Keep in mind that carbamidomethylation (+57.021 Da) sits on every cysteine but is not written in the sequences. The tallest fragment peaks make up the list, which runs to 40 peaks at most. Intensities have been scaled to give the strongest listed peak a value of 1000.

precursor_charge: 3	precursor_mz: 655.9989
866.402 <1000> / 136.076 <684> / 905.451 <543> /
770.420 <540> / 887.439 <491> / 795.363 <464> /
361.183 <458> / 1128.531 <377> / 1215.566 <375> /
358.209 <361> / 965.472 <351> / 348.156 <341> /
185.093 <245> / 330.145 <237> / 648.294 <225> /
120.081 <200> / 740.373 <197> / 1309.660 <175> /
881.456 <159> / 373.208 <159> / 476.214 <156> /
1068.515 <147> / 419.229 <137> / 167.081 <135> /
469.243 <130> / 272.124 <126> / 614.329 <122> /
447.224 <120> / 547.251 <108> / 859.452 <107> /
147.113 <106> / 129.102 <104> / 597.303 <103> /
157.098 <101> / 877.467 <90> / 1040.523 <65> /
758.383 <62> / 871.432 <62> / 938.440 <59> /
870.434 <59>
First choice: EEVRPFFYQGVQQPNK 90%
PTMs: none
Chemical formula: C90H132N24O26
Precursor mass error: +0.2 ppm
Explained intensity: 41%
Cleavages seen: 7 of 15
Source protein: Kinesin-like protein KIF18A isoform X1 (LOC113495263, A0A7E5VN02)
Taxon: Trichoplusia ni
Precursor neutral mass: 1964.975 Da
Residues the ladder does not order: E1-F6, G10-V11, P14-N15
Peak assignments: 136.076 is Imm-Y; 905.451 is b7; 770.420 is y7; 887.439 is b7-H2O; 358.209 is y3; 120.081 is Imm-F; 740.373 is b6-H2O; 881.456 is y8-NH3; 1068.515 is b8; 469.243 is y4-NH3; 614.329 is y5; 147.113 is y1; 129.102 is y1-H2O; 597.303 is y5-NH3; 1040.523 is a8; 758.383 is b6

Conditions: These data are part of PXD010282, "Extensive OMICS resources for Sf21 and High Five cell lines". The study covers Spodoptera frugiperda and Trichoplusia ni. The proteins underwent trypsin digestion. Note that fragments of known charge are reported as if singly charged.